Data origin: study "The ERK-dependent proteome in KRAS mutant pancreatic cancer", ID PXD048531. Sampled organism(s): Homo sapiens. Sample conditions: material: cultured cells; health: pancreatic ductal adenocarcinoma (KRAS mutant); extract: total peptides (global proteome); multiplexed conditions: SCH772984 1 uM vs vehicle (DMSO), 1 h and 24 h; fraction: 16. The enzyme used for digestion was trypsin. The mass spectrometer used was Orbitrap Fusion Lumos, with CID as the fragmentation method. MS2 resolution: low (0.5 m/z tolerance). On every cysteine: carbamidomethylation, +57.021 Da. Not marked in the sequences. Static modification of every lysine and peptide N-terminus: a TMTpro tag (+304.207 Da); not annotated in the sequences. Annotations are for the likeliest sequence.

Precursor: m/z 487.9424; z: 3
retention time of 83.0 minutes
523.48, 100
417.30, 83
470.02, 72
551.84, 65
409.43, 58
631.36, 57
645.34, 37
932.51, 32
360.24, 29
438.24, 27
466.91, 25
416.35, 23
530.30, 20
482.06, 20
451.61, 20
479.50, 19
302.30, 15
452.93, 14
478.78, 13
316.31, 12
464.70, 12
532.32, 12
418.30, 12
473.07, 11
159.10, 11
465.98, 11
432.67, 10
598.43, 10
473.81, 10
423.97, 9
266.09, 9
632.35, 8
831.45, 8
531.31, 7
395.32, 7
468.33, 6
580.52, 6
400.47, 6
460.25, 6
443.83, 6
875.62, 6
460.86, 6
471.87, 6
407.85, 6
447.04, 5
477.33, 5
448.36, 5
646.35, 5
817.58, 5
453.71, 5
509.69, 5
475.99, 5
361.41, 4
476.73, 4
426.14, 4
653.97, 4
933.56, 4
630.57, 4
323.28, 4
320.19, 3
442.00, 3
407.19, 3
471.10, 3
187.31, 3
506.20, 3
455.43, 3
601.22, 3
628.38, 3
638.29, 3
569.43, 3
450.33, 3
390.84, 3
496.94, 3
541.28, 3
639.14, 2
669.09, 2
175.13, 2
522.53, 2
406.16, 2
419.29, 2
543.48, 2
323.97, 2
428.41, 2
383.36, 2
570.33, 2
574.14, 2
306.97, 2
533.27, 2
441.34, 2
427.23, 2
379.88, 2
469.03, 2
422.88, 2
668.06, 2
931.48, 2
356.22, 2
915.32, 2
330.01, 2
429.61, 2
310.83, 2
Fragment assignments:
y1 +R 175.13
y3 +GQ 360.24
y4 +G 417.30
y5 +I 530.30
y5²⁺ 266.09
y6 +D 645.34
y7 +W 831.45
y7²⁺ 416.35
y8²⁺ +V 465.98
b2 +LN 532.32
b3 +V 631.36
b3²⁺ 316.31
b4 +W 817.58
b4²⁺ 409.43
b5 +D 932.51
b5²⁺ 466.91
b6²⁺ +I 523.48
b7²⁺ +G 551.84
parent-H2O³⁺ 482.06
W immonium 159.10
y3 isotope 361.41
y5 isotope 531.31
b2 isotope 533.27
b3 isotope 632.35
y6 isotope 646.35
b5 isotope 933.56
Leading candidate: LNVWDIGGQR (confidence 0.99)
Calculated monoisotopic mass: 1460.8061 Da
Explained intensity: 59%
Backbone bonds with an ion: 7 of 9
From protein: ADP-ribosylation factor-like protein 3 (ARL3, P36405)
Residues: 63-72
Organism: Homo sapiens